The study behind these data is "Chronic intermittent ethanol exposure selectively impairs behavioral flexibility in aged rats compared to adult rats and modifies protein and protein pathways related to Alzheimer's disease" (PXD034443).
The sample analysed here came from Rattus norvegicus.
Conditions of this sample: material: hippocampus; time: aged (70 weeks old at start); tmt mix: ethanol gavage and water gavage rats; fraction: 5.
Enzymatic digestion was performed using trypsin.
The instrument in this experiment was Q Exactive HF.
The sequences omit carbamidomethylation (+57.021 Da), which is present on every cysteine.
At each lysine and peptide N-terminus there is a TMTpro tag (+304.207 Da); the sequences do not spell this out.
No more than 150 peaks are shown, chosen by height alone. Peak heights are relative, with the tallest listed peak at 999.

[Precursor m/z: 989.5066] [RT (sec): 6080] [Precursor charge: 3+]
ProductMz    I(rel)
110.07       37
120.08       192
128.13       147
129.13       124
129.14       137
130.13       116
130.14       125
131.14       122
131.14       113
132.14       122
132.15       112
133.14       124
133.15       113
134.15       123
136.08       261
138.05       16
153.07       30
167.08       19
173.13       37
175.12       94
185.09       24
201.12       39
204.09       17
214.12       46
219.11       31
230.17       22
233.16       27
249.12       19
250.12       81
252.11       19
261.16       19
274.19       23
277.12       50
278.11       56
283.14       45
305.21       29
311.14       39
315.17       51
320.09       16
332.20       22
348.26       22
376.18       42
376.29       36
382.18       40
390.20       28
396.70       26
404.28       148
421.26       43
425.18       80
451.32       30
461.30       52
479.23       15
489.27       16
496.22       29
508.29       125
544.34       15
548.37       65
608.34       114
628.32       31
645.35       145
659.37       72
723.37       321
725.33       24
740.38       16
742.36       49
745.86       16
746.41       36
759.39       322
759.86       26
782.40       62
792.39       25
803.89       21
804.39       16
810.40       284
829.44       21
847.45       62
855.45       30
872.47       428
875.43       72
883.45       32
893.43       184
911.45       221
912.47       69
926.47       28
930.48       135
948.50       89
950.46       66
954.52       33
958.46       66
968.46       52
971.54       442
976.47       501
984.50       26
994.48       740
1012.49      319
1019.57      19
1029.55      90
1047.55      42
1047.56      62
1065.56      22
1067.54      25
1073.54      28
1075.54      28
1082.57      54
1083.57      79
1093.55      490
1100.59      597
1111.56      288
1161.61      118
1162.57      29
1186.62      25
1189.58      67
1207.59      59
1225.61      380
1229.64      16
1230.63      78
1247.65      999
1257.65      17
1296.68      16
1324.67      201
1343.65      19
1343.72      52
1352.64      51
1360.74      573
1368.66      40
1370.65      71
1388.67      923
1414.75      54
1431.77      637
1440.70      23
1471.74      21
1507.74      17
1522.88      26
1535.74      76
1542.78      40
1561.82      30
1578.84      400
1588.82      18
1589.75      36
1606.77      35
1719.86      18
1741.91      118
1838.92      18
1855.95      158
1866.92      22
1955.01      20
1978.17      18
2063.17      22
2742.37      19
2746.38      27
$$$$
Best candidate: VGM(ox)DSTTVNYFALFEVINHSFVR (prob. 99%)
PTMs: oxidation on M3 | Molecular formula: C129[13C]7H205N31[15N]2O39S | Theoretical neutral mass: 2965.4969 Da | Cleavages seen: 22 of 22
Fragment annotation:
1247.65	y10
1388.67	b10
994.48	b7-H2O
1431.77	y12
1100.59	y9
1360.74	y11
1093.55	b8-H2O
971.54	y8
872.47	y7
1578.84	y13
1225.61	b9
759.39	y6
723.37	b4
1012.49	b7
1111.56	b8
810.40	b5
136.08	immonium Y
911.45	b6
1324.67	b10-CH4SO
120.08	immonium F
893.43	b6-H2O
1855.95	y15
404.28	b1
128.13	reporter ion
645.35	y5
129.14	reporter ion
508.29	y4
130.14	reporter ion
129.13	reporter ion
133.14	reporter ion
134.15	reporter ion
132.14	reporter ion
131.14	reporter ion
1741.91	y14
1161.61	b9-CH4SO
130.13	reporter ion
608.34	b3
133.15	reporter ion
131.14	reporter ion
132.15	reporter ion
175.12	y1
948.50	b7-CH4SO
250.12	NY-CO internal
425.18	NYF internal
1083.57	y9-NH3
1230.63	y10-NH3
1535.74	b11
659.37	b4-CH4SO
1370.65	b10-H2O
1047.56	b8-CH4SO
847.45	b6-CH4SO
782.40	a5
1207.59	b9-H2O
278.11	NY internal
1082.57	y9-H2O
1414.75	y12-NH3
461.30	b2
1343.72	y11-NH3
315.17	TVN internal
277.12	FE internal
742.36	y6-NH3
214.12	VN internal
283.14	YF-CO internal
421.26	y3
382.18	YFA internal
1542.78	b12-CH4SO
311.14	YF internal
201.12	TV internal
173.13	TV-CO internal
110.07	immonium H
1589.75	b12-NH3
746.41	b5-CH4SO
376.29	a1
1606.77	b12
954.52	y8-NH3
883.45	a6
219.11	FA internal
628.32	y5-NH3
1561.82	y13-NH3
855.45	y7-NH3
305.21	tag ion
496.22	NYFA internal
390.20	LFE internal
233.16	LF-CO internal
984.50	a7
792.39	b5-H2O
274.19	y2
1866.92	b14
332.20	FAL internal
1471.74	b11-CH4SO
1955.01	y16
261.16	LF internal
252.11	NH internal
249.12	FE-CO internal
1838.92	y15-NH3
1719.86	b13
1507.74	a11
320.09	GM(ox)D internal
489.27	LFEV internal
1229.64	y10-H2O
544.34	b3-CH4SO